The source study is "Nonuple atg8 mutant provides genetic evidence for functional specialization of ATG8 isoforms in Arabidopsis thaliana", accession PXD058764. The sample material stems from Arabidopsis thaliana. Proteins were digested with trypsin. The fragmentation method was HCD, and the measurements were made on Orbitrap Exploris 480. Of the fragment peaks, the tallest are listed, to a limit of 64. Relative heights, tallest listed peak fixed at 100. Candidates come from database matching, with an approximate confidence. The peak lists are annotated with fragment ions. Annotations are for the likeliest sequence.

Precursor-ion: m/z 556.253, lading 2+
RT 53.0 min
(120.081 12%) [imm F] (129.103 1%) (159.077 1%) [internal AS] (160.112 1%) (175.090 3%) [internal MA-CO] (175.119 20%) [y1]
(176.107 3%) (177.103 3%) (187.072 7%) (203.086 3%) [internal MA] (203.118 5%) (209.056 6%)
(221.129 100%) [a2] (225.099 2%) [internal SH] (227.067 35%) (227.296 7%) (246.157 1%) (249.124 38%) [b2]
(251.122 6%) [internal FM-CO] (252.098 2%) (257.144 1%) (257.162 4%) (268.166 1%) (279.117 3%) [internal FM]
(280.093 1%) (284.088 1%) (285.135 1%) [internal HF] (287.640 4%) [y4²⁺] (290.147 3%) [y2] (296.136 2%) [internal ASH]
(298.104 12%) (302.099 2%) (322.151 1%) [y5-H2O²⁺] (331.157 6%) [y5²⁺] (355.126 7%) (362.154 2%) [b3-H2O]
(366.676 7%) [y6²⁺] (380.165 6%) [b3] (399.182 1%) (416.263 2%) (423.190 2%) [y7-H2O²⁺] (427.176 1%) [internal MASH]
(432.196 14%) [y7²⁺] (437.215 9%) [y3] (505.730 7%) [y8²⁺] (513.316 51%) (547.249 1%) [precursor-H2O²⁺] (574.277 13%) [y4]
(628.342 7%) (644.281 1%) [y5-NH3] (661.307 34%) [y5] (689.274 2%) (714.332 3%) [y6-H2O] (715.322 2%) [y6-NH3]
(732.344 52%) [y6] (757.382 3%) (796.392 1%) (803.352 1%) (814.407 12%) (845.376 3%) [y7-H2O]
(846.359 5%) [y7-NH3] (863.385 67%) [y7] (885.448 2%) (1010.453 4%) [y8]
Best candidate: TFMASHFDR
Match probability: 0.99
Calculated mass: 1110.4917 Da | Backbone bonds with an ion: 8 of 8 | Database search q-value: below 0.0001 | Termini: one end was not made by the enzyme | Residues whose order the peaks leave open: none